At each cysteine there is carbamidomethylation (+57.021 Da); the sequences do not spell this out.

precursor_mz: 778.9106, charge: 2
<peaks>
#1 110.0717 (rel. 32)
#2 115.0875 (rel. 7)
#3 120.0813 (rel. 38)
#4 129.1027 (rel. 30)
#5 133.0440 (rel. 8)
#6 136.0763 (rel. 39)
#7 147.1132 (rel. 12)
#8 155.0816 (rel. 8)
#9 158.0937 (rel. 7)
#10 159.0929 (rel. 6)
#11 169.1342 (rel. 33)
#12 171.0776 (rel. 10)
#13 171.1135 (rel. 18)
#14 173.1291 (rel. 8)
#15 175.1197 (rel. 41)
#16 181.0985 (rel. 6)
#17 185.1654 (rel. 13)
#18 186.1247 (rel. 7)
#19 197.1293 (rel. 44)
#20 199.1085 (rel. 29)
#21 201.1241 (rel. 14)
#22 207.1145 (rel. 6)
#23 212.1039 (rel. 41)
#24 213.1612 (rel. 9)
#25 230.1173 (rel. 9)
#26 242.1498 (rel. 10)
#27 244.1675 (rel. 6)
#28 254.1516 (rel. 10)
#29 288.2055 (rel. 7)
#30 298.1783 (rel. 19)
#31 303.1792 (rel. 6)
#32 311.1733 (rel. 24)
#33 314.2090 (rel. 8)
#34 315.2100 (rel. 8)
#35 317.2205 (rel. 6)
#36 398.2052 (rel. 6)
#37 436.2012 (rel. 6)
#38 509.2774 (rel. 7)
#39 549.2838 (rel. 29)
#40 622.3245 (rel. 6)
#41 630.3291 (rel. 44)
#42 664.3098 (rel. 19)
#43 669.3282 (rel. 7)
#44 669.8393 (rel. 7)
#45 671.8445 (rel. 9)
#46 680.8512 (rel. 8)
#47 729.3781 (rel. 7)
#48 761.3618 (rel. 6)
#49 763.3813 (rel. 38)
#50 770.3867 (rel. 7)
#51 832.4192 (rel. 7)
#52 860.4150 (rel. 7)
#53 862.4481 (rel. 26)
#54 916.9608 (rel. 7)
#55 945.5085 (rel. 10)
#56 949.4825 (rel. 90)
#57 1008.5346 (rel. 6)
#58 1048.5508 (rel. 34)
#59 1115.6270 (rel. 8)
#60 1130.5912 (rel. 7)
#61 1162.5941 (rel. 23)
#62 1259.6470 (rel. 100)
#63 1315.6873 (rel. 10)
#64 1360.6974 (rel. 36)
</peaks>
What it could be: none found
Measured neutral mass: 1555.807 Da

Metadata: Taxon: Homo sapiens. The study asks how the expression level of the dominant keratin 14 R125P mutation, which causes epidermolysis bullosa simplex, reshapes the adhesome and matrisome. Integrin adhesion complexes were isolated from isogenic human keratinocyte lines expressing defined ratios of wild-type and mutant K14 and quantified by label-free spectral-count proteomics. Sample details: material: integrin adhesion complexes from keratinocytes; time: 72 h culture; extract: DTBP-crosslinked integrin adhesion complex isolation, in-gel trypsin digestion. Enzyme used for proteolysis: trypsin. Measurements were performed with Q Exactive HF as the instrument.